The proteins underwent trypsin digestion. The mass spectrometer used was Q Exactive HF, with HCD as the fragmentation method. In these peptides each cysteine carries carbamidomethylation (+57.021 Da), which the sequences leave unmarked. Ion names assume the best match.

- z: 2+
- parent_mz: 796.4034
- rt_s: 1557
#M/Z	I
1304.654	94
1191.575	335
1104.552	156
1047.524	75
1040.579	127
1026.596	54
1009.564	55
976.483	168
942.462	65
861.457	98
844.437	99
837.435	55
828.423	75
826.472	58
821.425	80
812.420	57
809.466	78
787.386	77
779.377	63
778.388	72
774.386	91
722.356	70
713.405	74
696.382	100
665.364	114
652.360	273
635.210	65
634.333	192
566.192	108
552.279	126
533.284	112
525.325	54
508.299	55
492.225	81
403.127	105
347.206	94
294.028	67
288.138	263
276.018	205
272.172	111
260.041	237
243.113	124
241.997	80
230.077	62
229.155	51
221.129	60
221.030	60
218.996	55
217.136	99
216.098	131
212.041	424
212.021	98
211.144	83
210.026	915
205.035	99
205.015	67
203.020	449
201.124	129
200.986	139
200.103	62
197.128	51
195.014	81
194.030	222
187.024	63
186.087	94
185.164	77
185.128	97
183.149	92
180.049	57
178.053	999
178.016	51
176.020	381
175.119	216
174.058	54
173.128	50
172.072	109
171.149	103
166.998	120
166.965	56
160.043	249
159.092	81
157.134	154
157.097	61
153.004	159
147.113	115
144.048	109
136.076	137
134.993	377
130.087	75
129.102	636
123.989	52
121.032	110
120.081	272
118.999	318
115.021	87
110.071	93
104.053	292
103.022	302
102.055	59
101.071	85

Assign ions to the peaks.
175.119,y1
347.206,y3
533.284,y4
634.333,y5
861.457,y7
976.483,y8
1104.552,y9
1191.575,y10
1304.654,y11
157.097,b2
288.138,b3
844.437,y7-NH3
129.102,a2
787.386,precursor-H2O++
101.071,imm. Q
104.053,imm. M
159.092,imm. W

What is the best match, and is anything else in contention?
GVMLSQDNITWTAR (confidence 0.99)

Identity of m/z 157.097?
m/z 157.097 = b2; the first 2 residues (GV), charge 1+.

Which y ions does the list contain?
y1, y3, y4, y5, y7, y8, y9, y10 and y11.